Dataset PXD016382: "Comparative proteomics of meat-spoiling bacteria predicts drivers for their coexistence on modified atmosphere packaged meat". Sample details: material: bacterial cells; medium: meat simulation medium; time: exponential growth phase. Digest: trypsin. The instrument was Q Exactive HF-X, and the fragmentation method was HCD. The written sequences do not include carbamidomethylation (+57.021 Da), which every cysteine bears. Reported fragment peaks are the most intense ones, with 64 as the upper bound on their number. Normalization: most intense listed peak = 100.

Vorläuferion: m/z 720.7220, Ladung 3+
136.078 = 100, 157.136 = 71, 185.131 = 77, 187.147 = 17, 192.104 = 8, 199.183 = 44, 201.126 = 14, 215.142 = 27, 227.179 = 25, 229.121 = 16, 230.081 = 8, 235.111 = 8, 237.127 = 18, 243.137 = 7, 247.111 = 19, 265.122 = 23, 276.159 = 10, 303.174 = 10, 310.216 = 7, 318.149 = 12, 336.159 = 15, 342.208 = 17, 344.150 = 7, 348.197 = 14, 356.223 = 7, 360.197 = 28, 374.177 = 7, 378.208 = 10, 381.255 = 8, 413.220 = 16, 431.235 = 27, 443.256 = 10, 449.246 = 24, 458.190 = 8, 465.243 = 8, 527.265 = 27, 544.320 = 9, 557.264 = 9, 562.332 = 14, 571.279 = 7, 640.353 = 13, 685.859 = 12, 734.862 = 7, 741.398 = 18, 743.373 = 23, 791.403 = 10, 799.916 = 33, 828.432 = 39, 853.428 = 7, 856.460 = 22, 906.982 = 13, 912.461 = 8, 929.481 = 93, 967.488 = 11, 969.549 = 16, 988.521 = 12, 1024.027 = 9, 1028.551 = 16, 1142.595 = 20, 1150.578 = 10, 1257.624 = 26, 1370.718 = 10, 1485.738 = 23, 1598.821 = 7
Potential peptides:
- IAYTLIDLDNVTSTINHEK (very high)
Molecular formula: C95H154N24O33
Calculated mass: 2159.1110 Da
Precursor mass error: +15.3 ppm
Bond coverage: 17 of 18
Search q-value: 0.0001
Neutral mass: 2159.144 Da
Matched peaks:
136.078  imm Y
157.136  a(2)
185.131  b(2)
187.147  int TL-CO
199.183  int LI-CO
201.126  int VT
215.142  int TL
227.179  int LI
229.121  int ID
230.081  int DN
235.111  int AY
237.127  int YT-CO
247.111  int YT-H2O
265.122  int YT
276.159  y(2)
318.149  int AYT-H2O
336.159  int AYT
342.208  int LID
344.150  int DLD
348.197  b(3)
360.197  int YTL-H2O
378.208  int YTL
413.220  y(3)
431.235  b(4)-H2O
443.256  int TLID
449.246  b(4)
465.243  y(8) 2+
527.265  y(4)
544.320  b(5)-H2O
562.332  b(5)
640.353  y(5)
685.859  y(12) 2+
734.862  y(13)-NH3 2+
741.398  y(6)
743.373  y(13) 2+
791.403  y(14)-NH3 2+
799.916  y(14) 2+
828.432  y(7)
856.460  y(15) 2+
906.982  y(16) 2+
912.461  y(8)-NH3
929.481  y(8)
988.521  y(17) 2+
1024.027  y(18) 2+
1028.551  y(9)
1142.595  y(10)
1257.624  y(11)
1370.718  y(12)
1485.738  y(13)
1598.821  y(14)